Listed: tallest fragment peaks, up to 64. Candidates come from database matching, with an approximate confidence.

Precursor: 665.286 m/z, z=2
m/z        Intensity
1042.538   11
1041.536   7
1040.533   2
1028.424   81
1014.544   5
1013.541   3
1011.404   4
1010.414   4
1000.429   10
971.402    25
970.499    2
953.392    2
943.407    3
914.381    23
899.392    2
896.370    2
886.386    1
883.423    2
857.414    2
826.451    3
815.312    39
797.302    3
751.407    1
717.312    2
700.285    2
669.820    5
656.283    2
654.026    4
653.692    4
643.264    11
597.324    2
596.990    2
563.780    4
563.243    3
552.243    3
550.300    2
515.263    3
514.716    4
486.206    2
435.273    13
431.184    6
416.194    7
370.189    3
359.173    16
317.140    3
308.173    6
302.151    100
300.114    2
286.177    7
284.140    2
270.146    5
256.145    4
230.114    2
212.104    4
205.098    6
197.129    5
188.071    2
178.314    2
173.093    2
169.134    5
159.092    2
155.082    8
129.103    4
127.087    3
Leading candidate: C(cam)RNPDGDVGGPW, 99%
PTMs: carbamidomethylation on C1
Chemical formula: C55H80N18O19S
Calculated mass: 1328.5568 Da
Matched intensity: 76%
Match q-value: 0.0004
From protein: Plasminogen (PLG, P00747)
Species: Homo sapiens
Neutral mass: 1328.557 Da
Order not shown by the fragments: C1-R2, P4-D5
What each peak is: y2+ = 302.15 | b10+ = 1028.42 | b7+ = 815.31 | b9+ = 971.40 | b8+ = 914.38 | y3+ = 359.17 | b5+ = 643.26 | a10+ = 1000.43 | internal-GP = 155.08 | y4+ = 416.19 | b3+ = 431.18 | y1+ = 205.10 | b10-H2O+ = 1010.41 | internal-NP = 212.10 | b10++ = 514.72 | b10-NH3+ = 1011.40 | b2+ = 317.14 | internal-GP-CO = 127.09 | b11++ = 563.24 | b7-H2O+ = 797.30 | y5+ = 515.26 | a9+ = 943.41 | y9+ = 899.39 | b6+ = 700.29 | parent-H2O++ = 656.28 | immonium W = 159.09 | b8-H2O+ = 896.37 | b9++ = 486.21 | b9-H2O+ = 953.39 | b2-NH3+ = 300.11 | y2-H2O+ = 284.14 | a8+ = 886.39

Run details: Source species: Homo sapiens. Experimental condition: method: Orbitrap Fusion Lumos, chymotrypsin digest, EThcD. The protein sample was treated with chymotrypsin for digestion. Fragmentation = HCD.